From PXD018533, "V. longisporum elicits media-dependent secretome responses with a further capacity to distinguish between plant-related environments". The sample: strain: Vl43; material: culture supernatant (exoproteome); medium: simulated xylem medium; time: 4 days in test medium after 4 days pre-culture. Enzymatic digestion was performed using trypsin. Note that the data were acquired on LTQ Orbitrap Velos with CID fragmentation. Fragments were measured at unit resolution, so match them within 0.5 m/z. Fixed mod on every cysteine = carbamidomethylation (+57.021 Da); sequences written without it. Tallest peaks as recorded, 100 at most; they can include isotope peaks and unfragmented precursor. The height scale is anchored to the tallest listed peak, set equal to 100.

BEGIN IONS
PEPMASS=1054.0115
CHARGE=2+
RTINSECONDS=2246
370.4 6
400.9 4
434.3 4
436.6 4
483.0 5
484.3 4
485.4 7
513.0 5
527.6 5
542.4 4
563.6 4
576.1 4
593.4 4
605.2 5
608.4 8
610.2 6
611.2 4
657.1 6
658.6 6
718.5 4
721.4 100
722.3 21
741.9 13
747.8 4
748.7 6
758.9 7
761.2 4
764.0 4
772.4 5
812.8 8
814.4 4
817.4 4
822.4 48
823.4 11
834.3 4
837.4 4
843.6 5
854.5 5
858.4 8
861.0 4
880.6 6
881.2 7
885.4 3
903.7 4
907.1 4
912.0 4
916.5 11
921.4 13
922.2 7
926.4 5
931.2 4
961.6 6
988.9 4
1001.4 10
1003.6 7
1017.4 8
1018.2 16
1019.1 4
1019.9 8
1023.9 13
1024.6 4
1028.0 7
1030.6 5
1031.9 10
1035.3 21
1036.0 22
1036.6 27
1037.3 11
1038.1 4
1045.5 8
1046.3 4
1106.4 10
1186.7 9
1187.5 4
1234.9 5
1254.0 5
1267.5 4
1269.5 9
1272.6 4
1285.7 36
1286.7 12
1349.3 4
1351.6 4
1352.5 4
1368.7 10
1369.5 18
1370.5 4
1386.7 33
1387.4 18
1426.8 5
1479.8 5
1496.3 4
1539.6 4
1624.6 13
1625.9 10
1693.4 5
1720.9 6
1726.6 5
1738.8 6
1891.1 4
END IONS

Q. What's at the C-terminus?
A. Lysine, symbol K.

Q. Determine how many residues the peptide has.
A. 19 residues in total.

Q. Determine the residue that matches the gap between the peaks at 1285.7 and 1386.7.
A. Gap: 101.0 | Match: threonine (T) | Residue mass: 101.0

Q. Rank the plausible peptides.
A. NAAIIQQDFGQVTPENSM[Oxidation]K
Estimated probability: 99%

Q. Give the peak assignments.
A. b(4) at 370.4, b(6)-H2O at 593.4, y(6) at 721.4, y(7) at 822.4, y(7) isotope at 823.4, b(8)-NH3 at 837.4, b(8) at 854.5, y(8) at 921.4, y(8) isotope at 922.2, y(17) 2+ at 961.6, b(9) at 1001.4, y(10) at 1106.4, b(11) at 1186.7, b(11) isotope at 1187.5, b(12) at 1285.7, b(12) isotope at 1286.7, y(12)-NH3 at 1351.6, y(12)-NH3 isotope at 1352.5, y(12) or b(13)-H2O at 1368.7, b(13)-NH3 at 1369.5, b(13)-NH3 isotope at 1370.5, b(13) at 1386.7, y(14) at 1624.6, y(15)-NH3 at 1720.9